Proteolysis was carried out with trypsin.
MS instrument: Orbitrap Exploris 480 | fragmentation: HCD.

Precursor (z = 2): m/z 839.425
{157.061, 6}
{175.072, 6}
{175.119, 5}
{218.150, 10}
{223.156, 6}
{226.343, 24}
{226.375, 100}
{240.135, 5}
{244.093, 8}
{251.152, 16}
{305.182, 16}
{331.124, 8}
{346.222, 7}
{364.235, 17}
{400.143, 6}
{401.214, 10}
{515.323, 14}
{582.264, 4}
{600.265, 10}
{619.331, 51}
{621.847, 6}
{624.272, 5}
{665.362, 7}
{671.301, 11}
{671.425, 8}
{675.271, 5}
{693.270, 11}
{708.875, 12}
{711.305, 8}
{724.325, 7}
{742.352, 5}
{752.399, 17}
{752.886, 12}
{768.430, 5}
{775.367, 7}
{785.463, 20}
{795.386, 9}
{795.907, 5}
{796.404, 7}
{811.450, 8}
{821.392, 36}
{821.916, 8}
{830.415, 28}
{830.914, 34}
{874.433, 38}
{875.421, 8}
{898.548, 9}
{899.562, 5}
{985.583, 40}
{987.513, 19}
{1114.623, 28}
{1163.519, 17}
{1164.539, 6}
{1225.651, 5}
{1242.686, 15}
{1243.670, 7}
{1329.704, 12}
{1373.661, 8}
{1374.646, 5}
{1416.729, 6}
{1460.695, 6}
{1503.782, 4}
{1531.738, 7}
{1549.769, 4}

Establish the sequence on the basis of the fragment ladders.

Given a precursor m/z of 839.425 and a charge of 2+, the neutral mass equals 1676.835 Da.

y series, read from the C-terminus, starting from water plus a proton (19.018):
y2 218.150: +199.132 = a gap (could be A + K, in either order)
y3 305.182: +87.032 = S
y5 515.323: +210.141 = a gap (could be L/I + P, in either order)
y6 671.425: +156.102 = R
y7 785.463: +114.038 = N
y8 898.548: +113.085 = L/I
y9 985.583: +87.035 = S
y10 1114.623: +129.040 = E
y11 1242.686: +128.063 = Q
y12 1329.704: +87.018 = S
y13 1416.729: +87.025 = S
From: last y ion; to: whole peptide (MH+); difference: 261.11 = a gap (could be F + N, in either order)

The b series is read from the N-terminus and starts from a proton (1.007):
b2 175.072: +174.065 = a mass that would fit S + S
b ion 693.270: +518.198 = an unresolved gap
b ion 1163.519: +470.249 = an unresolved gap
b ion 1373.661: +210.142 = a gap (could be L/I + P, in either order)
b ion 1460.695: +87.034 = S
b ion 1531.738: +71.043 = A
From the last b ion to the whole peptide (MH+, less water): 128.09 = K

Across the two ladders, b 175.072 to the complement of y 1416.729: 87.05 = S

Result: {174.065}SSSQESLNR{210.142}SAK, incomplete where a mass is shown. Mass does not tell L from I, so L stands for either.

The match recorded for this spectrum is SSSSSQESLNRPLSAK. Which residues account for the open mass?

Gap 174.065 -> SS (174.064)
Gap 210.142 -> PL (210.137)
Whole peptide: calculated 1676.833 Da, measured 1676.835.

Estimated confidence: 99%
Peak annotations: 157.061: b2-H2O, 175.072: b2, 218.150: y2, 244.093: b3-H2O, 305.182: y3, 331.124: b4-H2O, 515.323: y5, 582.264: b11++, 621.847: y11++, 665.362: y12++, 671.425: y6, 675.271: b7-H2O, 693.270: b7, 708.875: y13++, 752.399: y14++, 768.430: y7-NH3, 785.463: y7, 795.907: y15++, 796.404: y15++ isotope, 830.415: precursor-H2O++, 830.914: precursor-NH3++, 898.548: y8, 985.583: y9, 1114.623: y10, 1163.519: b11, 1225.651: y11-NH3, 1242.686: y11, 1329.704: y12, 1373.661: b13, 1416.729: y13, 1460.695: b14, 1503.782: y14, 1531.738: b15